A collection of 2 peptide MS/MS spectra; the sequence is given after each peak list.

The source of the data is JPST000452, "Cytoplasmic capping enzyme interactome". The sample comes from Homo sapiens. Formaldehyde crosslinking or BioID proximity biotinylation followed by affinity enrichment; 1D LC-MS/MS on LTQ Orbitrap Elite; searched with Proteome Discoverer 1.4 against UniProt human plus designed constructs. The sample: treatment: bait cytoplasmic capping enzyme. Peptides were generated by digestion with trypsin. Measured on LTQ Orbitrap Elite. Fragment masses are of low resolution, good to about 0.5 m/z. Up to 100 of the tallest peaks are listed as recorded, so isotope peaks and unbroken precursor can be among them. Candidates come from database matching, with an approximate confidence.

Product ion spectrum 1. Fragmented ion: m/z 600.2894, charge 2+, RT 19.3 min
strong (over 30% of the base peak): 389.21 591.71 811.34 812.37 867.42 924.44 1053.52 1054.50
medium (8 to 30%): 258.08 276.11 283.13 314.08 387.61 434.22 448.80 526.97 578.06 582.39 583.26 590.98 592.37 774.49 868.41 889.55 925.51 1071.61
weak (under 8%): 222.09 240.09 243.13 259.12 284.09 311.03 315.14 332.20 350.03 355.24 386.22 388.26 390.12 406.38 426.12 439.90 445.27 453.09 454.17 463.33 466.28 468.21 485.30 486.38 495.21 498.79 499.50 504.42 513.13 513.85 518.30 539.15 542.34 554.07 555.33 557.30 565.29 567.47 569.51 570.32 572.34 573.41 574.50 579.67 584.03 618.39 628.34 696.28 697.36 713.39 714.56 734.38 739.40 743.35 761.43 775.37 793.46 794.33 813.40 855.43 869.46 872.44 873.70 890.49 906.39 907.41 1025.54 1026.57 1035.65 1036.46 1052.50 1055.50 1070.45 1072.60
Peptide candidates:
* FYDRNDIEK (prob. 99%)
Ion assignments:
* 276.11 = y2
* 389.21 = y3
* 618.39 = y5
* 774.49 = y6
* 387.61 = y6^2
* 889.55 = y7
* 1052.50 = y8
* 526.97 = y8^2
* 426.12 = b3
* 582.39 = b4
* 696.28 = b5
* 811.34 = b6
* 924.44 = b7
* 1053.52 = b8
* 486.38 = y4-H2O
* 872.44 = y7-NH3
* 793.46 = b6-H2O
* 794.33 = b6-NH3
* 906.39 = b7-H2O
* 907.41 = b7-NH3
* 1036.46 = b8-NH3
* 283.13 = a2
* 1025.54 = a8
* 591.71 = p-H2O^2
* 390.12 = y3 isotope
* 697.36 = b5 isotope
* 775.37 = y6 isotope
* 812.37 = b6 isotope
* 890.49 = y7 isotope
* 925.51 = b7 isotope
* 1054.50 = b8 isotope

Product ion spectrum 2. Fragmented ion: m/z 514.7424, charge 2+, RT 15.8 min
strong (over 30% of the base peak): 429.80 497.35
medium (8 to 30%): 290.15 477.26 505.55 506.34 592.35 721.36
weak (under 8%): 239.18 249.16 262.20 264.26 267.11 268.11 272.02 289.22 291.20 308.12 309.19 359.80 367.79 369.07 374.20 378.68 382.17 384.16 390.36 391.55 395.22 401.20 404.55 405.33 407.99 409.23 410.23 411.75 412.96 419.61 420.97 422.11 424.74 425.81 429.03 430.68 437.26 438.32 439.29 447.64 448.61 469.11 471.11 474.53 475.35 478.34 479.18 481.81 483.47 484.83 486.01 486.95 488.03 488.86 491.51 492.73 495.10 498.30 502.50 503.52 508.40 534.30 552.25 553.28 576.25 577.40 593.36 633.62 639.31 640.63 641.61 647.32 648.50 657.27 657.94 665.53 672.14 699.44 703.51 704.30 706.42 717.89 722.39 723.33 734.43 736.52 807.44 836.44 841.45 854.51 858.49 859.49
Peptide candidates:
* SSDFSRSSR (prob. 90%)
Ion assignments:
* 592.35 = y5
* 290.15 = b3
* 437.26 = b4
* 721.36 = y6-H2O
* 438.32 = b4 isotope
* 593.36 = y5 isotope